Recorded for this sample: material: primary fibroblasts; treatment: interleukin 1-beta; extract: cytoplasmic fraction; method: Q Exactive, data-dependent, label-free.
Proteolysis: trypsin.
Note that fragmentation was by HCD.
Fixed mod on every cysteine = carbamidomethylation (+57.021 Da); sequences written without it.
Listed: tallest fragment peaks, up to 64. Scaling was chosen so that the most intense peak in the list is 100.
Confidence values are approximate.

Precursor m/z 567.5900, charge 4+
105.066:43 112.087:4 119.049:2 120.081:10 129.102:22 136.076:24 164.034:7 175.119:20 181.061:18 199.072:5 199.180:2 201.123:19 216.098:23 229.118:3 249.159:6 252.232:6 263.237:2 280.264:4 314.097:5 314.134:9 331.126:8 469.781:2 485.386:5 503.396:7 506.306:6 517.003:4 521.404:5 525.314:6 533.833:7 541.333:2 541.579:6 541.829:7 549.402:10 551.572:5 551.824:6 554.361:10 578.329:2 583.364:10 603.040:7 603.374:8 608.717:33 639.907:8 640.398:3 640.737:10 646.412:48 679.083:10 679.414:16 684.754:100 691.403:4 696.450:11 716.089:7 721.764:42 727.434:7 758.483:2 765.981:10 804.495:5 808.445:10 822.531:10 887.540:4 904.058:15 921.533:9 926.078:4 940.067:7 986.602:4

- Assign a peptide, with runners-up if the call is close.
  * SQDIYLRLLVKLYRFLAR: 0.99

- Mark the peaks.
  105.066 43 none
112.087 4 R-NH3 immonium
119.049 2 none
120.081 10 F immonium
129.102 22 none
136.076 24 Y immonium
164.034 7 none
175.119 20 y1
181.061 18 none
199.072 5 b2-NH3
199.180 2 none
201.123 19 internal-DI-CO
216.098 23 b2
229.118 3 internal-DI
249.159 6 none
252.232 6 none
263.237 2 none
280.264 4 none
314.097 5 b3-NH3
314.134 9 none
331.126 8 b3
469.781 2 y7++
485.386 5 none
503.396 7 none
506.306 6 y4
517.003 4 none
521.404 5 none
525.314 6 y8-NH3++
533.833 7 y8++
541.333 2 none
541.579 6 none
541.829 7 none
549.402 10 none
551.572 5 none
551.824 6 none
554.361 10 y13+++
578.329 2 none
583.364 10 y9++
603.040 7 none
603.374 8 none
608.717 33 y14+++
639.907 8 y10++
640.398 3 none
640.737 10 none
646.412 48 y15+++
679.083 10 none
679.414 16 none
684.754 100 y16+++
691.403 4 none
696.450 11 y11++
716.089 7 none
721.764 42 none
727.434 7 y17+++
758.483 2 none
765.981 10 y12-NH3++
804.495 5 none
808.445 10 y6-NH3
822.531 10 y13-NH3++
887.540 4 none
904.058 15 y14-NH3++
921.533 9 y7-NH3
926.078 4 none
940.067 7 none
986.602 4 none

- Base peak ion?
  The annotation at m/z 684.754 is y16+++, which stands for the last 16 residues (DIYLRLLVKLYRFLAR), charge 3+.

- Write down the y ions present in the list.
  y1, y4, y7, y8, y9, y10, y11, y13, y14, y15, y16 and y17.

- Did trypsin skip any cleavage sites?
  3: after R7, K11 and R14.